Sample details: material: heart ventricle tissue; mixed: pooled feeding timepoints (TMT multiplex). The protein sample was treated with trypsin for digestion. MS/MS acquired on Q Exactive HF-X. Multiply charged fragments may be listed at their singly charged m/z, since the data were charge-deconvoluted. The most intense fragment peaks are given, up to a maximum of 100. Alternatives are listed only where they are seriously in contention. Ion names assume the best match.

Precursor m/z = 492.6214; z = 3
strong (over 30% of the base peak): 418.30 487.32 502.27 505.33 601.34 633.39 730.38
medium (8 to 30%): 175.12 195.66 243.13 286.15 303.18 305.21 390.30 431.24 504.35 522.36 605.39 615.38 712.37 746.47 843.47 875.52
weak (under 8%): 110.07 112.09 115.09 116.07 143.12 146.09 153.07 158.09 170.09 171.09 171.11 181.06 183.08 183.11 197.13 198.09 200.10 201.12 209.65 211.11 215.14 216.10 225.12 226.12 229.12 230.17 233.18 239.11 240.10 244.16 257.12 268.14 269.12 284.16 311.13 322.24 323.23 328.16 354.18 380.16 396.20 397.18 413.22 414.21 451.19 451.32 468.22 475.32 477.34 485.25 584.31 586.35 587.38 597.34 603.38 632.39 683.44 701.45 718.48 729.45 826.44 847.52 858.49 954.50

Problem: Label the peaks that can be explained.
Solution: Imm-R-NH3 = 112.09; int VA-CO = 143.12; y1-NH3 = 158.09; int VA = 171.11; y1 = 175.12; int SQ-H2O = 198.09; int AQ = 200.10; int EV-CO = 201.12; int EV-H2O = 211.11; int LE-CO = 215.14; int SQ = 216.10; int LE-H2O = 225.12; int EV = 229.12; int LE = 243.13; int QQ = 257.12; y2-NH3 = 286.15; y2 = 303.18; tag ion = 305.21; int AQQ = 328.16; a1 = 390.30; y3-H2O = 413.22; y3-NH3 = 414.21; b1 = 418.30; y3 = 431.24; a2 = 477.34; y4-NH3 = 485.25; b2-H2O = 487.32; y4 = 502.27; b2 = 505.33; y5-NH3 = 584.31; y5 = 601.34; a3 = 605.39; b3-H2O = 615.38; b3 = 633.39; y6-H2O = 712.37; a4 = 718.48; b4-NH3 = 729.45; y6 = 730.38; b4 = 746.47; y7-NH3 = 826.44; y7 = 843.47; a5 = 847.52; b5-NH3 = 858.49; b5 = 875.52; y8-NH3 = 954.50

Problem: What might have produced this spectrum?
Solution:
#1 [TMTpro]-ISQLEVAQQR | confident, 99%

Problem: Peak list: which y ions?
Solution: y1, y2, y3, y4, y5, y6 and y7.

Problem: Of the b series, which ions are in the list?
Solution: b1, b2, b3, b4 and b5.

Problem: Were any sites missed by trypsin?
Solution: None present.